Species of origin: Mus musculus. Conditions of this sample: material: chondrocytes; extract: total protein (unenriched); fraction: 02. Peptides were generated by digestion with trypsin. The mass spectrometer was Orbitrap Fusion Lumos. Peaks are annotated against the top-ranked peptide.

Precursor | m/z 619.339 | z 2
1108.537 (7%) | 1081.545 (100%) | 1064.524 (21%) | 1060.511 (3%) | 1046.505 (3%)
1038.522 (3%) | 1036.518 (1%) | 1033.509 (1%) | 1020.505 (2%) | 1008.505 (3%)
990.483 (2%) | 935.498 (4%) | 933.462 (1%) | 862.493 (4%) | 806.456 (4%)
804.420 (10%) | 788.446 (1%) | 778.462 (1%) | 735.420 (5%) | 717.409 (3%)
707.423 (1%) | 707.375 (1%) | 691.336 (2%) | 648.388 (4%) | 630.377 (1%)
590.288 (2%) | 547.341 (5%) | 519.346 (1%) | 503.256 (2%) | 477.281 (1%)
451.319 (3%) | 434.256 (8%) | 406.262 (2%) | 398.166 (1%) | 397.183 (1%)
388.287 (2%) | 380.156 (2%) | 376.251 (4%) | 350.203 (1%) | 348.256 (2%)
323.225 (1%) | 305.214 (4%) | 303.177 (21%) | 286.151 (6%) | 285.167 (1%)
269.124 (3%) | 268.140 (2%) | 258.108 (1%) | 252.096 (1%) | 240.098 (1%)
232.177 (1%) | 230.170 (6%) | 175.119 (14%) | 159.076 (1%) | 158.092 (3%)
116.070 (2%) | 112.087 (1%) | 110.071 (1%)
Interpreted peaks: y(1) = 175.119; y(2) = 303.177; y(4) = 503.256; y(5) = 590.288; y(6) = 691.336; y(7) = 804.420; b(1) = 434.256; b(2) = 547.341; b(3) = 648.388; b(4) = 735.420; b(5) = 806.456; b(6) = 935.498; y(1)-17 = 158.092; y(2)-18 = 285.167; y(2)-17 = 286.151; b(3)-18 = 630.377; b(4)-18 = 717.409; b(5)-18 = 788.446; a(1) = 406.262; a(2) = 519.346; a(4) = 707.423; a(5) = 778.462; immonium R-17 = 112.087; whole tag = 305.214
Best match: [TMTpro]-ELTSAEQR
Reliability: very high
Modified residues: a TMTpro tag on the N-terminus
Monoisotopic mass: 1236.6635 Da
Share of listed intensity explained: 36%
Bond coverage: 7 of 7
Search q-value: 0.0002
Neutral mass: 1236.663 Da
Residues whose order the peaks leave open: none